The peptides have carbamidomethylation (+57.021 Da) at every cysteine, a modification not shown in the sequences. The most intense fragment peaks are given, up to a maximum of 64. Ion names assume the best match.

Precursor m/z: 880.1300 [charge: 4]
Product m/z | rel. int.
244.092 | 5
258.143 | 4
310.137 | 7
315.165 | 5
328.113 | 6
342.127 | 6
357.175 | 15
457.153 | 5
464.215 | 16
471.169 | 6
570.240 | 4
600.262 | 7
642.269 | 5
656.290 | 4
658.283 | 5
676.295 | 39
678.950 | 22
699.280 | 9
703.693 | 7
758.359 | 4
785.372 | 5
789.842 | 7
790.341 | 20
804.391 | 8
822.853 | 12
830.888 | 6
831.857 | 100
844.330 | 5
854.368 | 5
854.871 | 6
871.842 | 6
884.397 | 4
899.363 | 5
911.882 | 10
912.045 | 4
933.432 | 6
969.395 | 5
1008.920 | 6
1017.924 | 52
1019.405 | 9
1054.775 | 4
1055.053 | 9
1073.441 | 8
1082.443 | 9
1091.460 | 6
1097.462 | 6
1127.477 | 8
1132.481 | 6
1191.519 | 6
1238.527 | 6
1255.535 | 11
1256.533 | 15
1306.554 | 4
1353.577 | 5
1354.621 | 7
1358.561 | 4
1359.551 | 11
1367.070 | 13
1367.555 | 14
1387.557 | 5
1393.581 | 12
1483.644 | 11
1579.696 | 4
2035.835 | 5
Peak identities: 464.215 (y4), 676.295 (y6 +PD), 804.391 (y7 +K), 933.432 (y8 +E), 1191.519 (y10 +EE), 1306.554 (y11 +D), 1393.581 (y12 +S), 789.842 (y14++ +GK), 854.368 (y15++ +E), 911.882 (y16++ +D), 969.395 (y17++ +D), 1017.924 (y18++ +P), 678.950 (y18+++), 1082.443 (y19++ +E), 1367.070 (y24++), 1097.462 (y29+++), 357.175 (b3 +NLE), 600.262 (b5 +NE), 785.372 (b7 +GK), 1255.535 (b11), 1354.621 (b12 +V), 1483.644 (b13 +E), 315.165 (y3-H2O), 658.283 (y6-H2O), 1008.920 (y18-H2O++), 1073.441 (y19-H2O++), 1358.561 (y24-NH3++), 1238.527 (b11-NH3), 244.092 (internal EN), 258.143 (internal EK), 328.113 (internal PDD), 342.127 (internal PED), 457.153 (internal EPDD), 471.169 (internal PEDE), 570.240 (internal PEDEV), 642.269 (internal PDDEGK), 699.280 (internal PEDEVE), 854.871 (y15++ isotope), 1256.533 (b11 isotope)
Putative peptide: NLENEGKPEDEVEPDDEGKSDEEEKPDMEGK [99%]
Modifications: none
Formula: C142H221N37O65S
Calculated monoisotopic mass: 3516.4846 Da
Bond coverage: 18 of 30
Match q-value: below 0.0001
Precursor neutral mass: 3516.491 Da

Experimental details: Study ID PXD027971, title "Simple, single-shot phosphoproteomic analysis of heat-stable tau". The study covers Macaca mulatta and Rattus norvegicus. Sample details: material: dorsolateral prefrontal cortex; time: 15.5 years of age; age group: young; extract: heat-stable fraction, TiO2 phosphopeptide enrichment. Proteins were cut into peptides with trypsin. Spectra from Q Exactive.